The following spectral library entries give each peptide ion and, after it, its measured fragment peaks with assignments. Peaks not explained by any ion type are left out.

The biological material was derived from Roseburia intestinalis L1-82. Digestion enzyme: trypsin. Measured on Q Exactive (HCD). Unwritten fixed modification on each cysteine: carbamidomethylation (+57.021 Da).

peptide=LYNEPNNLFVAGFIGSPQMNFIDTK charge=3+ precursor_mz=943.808
228.1340 = 35 = VAG internal, 248.1603 = 64 = y2, 249.1595 = 64 = a2, 258.1445 = 20 = IGS internal, 277.1540 = 36 = b2, 326.1463 = 25 = PNN internal, 363.1867 = 42 = y3, 391.1975 = 19 = b3, 439.2297 = 19 = PNNL internal, 520.2413 = 21 = b4
547.2695 = 31 = y9^2, 737.3858 = 26 = y6, 868.4245 = 41 = y7, 958.4650 = 28 = b8, 1088.5071 = 18 = b9-NH3, 1093.5355 = 83 = y9, 1105.5287 = 22 = b9, 1106.5277 = 27 = b9 M+1, 1219.5906 = 23 = y11-H2O, 1237.5875 = 100 = y11
1332.6522 = 33 = b12, 1350.6753 = 21 = y12
Conf.: high

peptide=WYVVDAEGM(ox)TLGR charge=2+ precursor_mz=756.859
136.0756 = 31 = immonium Y, 143.1177 = 5 = LG-CO internal, 159.0915 = 35 = immonium W, 171.1127 = 5 = LG internal, 175.1188 = 15 = y1, 215.1390 = 9 = TL internal, 232.1404 = 9 = y2, 235.1437 = 7 = YV-CO internal, 263.1391 = 6 = YV internal, 314.1714 = 4 = VVD internal
322.1547 = 100 = a2, 345.2249 = 4 = y3, 350.1495 = 75 = b2, 446.2736 = 5 = y4, 449.2181 = 18 = b3, 586.3293 = 13 = y6-CH4SO, 650.3293 = 11 = y6, 715.3742 = 8 = y7-CH4SO, 779.3706 = 12 = y7, 786.4093 = 18 = y8-CH4SO
850.4069 = 14 = y8, 901.4359 = 27 = y9-CH4SO, 965.4339 = 26 = y9, 1000.5049 = 27 = y10-CH4SO, 1064.5035 = 23 = y10, 1099.5745 = 28 = y11-CH4SO, 1163.5732 = 22 = y11
Conf.: high

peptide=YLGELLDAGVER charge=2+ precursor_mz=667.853
102.0553 = 5 = immonium E, 136.0757 = 100 = immonium Y, 143.1180 = 4 = LG-CO internal, 159.0766 = 3 = GE-CO internal, 171.1128 = 5 = LG internal, 175.1189 = 15 = y1, 187.0711 = 6 = GE internal, 201.1234 = 5 = LD-CO internal, 215.1389 = 3 = EL-CO internal, 229.1183 = 2 = LD internal
243.1339 = 4 = EL internal, 249.1596 = 77 = a2, 277.1545 = 22 = b2, 300.1552 = 14 = LGE internal, 304.1617 = 3 = y2, 334.1759 = 9 = b3, 413.2393 = 3 = LGEL internal, 435.2240 = 4 = a4, 460.2513 = 7 = y4, 463.2186 = 6 = b4
531.2879 = 31 = y5, 576.3025 = 2 = b5, 646.3149 = 24 = y6, 759.3987 = 26 = y7, 872.4836 = 19 = y8, 1001.5283 = 4 = y9, 1058.5476 = 56 = y10, 1171.6343 = 4 = y11
Conf.: high

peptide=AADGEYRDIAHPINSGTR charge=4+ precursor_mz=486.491
136.0756 = 6 = immonium Y, 143.0814 = 31 = b2, 158.0921 = 7 = y1-NH3, 175.1188 = 13 = y1, 183.1490 = 46 = PI-CO internal, 187.0712 = 6 = AD internal, 211.1440 = 14 = PI internal, 235.1186 = 5 = HP internal, 325.1873 = 5 = PIN internal, 364.1902 = 3 = y7-NH3^2
372.7034 = 48 = y7^2, 420.2200 = 13 = y4, 432.2268 = 2 = y8-H2O^2, 441.2332 = 8 = y8^2, 517.2345 = 8 = y5-NH3, 534.2632 = 70 = y5, 562.6184 = 5 = y15^3, 562.9507 = 7 = y15^3 M+1, 600.9607 = 11 = y16^3, 624.6371 = 8 = y17^3
624.9699 = 12 = y17^3 M+1, 647.3461 = 29 = y6, 727.3773 = 5 = y7-NH3, 744.3990 = 100 = y7, 881.4573 = 7 = y8, 892.4164 = 10 = y16-NH3^2, 963.4518 = 3 = a9, 991.4469 = 19 = b9
Conf.: high

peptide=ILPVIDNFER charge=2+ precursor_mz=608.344
84.0449 = 3 = immonium E-H2O, 86.0969 = 98 = immonium L/I, 87.0557 = 1 = immonium N, 102.0553 = 3 = immonium E, 112.0872 = 1 = immonium R-NH3, 120.0809 = 14 = immonium F, 158.0923 = 2 = y1-NH3, 169.1334 = 100 = PV-CO internal, 175.1188 = 18 = y1, 183.1491 = 2 = LP-CO internal
197.1284 = 59 = PV internal, 199.1803 = 49 = a2, 201.1233 = 3 = ID-CO internal, 211.1438 = 2 = LP internal, 227.1752 = 14 = b2, 229.1178 = 2 = ID internal, 249.1235 = 1 = FE-CO internal, 277.1176 = 2 = FE internal, 304.1619 = 2 = y2, 310.2122 = 5 = LPV internal
324.2280 = 1 = b3, 425.2396 = 4 = PVID internal, 451.2301 = 3 = y3, 495.2560 = 27 = y8^2, 548.2464 = 3 = y4-NH3, 565.2727 = 24 = y4, 680.2988 = 26 = y5, 776.3551 = 2 = y6-NH3, 793.3829 = 76 = y6, 892.4515 = 24 = y7
972.4802 = 1 = y8-NH3, 989.5045 = 46 = y8
Conf.: high